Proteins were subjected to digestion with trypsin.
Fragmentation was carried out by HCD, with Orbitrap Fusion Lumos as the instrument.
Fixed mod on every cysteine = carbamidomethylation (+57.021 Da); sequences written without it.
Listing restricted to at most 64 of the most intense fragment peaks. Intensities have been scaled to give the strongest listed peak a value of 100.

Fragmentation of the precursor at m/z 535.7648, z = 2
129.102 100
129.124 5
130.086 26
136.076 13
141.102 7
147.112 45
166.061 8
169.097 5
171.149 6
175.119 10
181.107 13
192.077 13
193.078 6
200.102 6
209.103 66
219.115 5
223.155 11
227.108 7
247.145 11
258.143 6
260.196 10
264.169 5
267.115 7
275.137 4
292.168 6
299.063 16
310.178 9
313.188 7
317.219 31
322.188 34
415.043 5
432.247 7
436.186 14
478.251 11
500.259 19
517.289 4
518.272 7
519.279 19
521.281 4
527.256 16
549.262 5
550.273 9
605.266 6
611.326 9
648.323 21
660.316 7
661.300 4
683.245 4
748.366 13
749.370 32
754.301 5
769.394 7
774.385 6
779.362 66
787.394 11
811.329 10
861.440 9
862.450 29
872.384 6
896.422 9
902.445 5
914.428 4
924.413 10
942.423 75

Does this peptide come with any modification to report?
Modifications to report: none.

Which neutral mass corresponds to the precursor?
1069.515 Da, the result of (m/z minus 1.00728) times 2.

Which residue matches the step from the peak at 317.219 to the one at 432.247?
The gap comes to 115.028. The residue that fits is aspartate (D), residue mass 115.027.

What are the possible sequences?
{"KYMESDGIK": "99%"}

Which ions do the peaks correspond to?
{"129.102": "y1-H2O", "130.086": "y1-NH3", "136.076": "Imm-Y", "147.112": "y1", "260.196": "y2", "264.169": "a2", "275.137": "b2-NH3", "292.168": "b2", "317.219": "y3", "432.247": "y4", "519.279": "y5", "527.256": "precursor-NH3 2+", "648.323": "y6", "754.301": "b6", "779.362": "y7", "811.329": "b7", "896.422": "a8", "924.413": "b8", "942.423": "y8"}

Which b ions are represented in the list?
b2, b6, b7 and b8.